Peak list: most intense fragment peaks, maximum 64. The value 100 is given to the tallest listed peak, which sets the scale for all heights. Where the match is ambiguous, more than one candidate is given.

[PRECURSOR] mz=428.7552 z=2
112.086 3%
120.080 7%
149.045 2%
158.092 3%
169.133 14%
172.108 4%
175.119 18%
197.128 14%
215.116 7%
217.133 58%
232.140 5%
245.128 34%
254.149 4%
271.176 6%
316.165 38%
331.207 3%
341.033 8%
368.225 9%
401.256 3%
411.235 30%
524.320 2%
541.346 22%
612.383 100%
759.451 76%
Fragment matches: y6 at 612.383, y7 at 759.451, a2 at 217.133, b3 at 316.165, b2 at 245.128, b4-H2O at 411.235, y5 at 541.346, y1 at 175.119, PV-CO internal at 169.133, PV internal at 197.128, immonium F at 120.080, y2-NH3 at 215.116, y5++ at 271.176, y2 at 232.140, PVG internal at 254.149, y1-NH3 at 158.092, immonium R-NH3 at 112.086, y3 at 331.207, y5-NH3 at 524.320
Sequence: PFALPVGR
Confidence in the match: firm
Elemental formula: C41H65N11O9; Monoisotopic mass: 855.4967 Da; Precursor mass error: -1.0 ppm; Bonds covered: 6 of 7; Stretches of unproven order: L4-P5

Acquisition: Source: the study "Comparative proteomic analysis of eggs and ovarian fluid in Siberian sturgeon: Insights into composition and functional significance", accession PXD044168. The sample was sourced from Acipenser baerii. Proteins were subjected to digestion with trypsin. Instrument of acquisition: Orbitrap Exploris 480.